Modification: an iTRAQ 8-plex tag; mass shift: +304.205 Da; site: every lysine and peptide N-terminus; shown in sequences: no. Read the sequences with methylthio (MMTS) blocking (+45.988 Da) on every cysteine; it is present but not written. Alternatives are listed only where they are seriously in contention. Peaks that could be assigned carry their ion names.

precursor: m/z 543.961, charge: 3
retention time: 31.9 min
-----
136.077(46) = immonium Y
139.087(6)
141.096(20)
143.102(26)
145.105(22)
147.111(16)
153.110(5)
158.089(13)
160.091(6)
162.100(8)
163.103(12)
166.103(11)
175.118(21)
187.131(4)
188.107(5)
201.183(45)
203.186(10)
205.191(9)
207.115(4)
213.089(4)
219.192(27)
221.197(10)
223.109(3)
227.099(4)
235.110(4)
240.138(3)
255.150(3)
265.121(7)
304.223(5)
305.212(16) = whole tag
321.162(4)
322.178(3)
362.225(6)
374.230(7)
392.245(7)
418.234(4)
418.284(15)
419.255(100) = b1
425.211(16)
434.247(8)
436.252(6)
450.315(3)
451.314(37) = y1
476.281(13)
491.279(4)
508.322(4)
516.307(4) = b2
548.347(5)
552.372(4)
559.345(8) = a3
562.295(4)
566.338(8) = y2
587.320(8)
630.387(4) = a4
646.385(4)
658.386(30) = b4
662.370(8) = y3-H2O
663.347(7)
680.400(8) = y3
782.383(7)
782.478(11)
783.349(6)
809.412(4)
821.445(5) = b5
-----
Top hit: NPAAYENDK - 0.99
Elemental formula: C57[13C]14H112N18[15N]2O23
Intensity explained: 37%
Cleavages seen: 7 of 8
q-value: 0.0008
Organism: Homo sapiens
Order not fixed by the main ion series: none

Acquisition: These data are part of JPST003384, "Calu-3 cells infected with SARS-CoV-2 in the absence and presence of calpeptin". The sample material stems from Homo sapiens. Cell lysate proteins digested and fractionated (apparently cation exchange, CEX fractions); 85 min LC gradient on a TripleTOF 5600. The sample: strain: Calu-3; material: cells. Protein digestion was performed with trypsin. The mass spectrometer was TripleTOF 5600.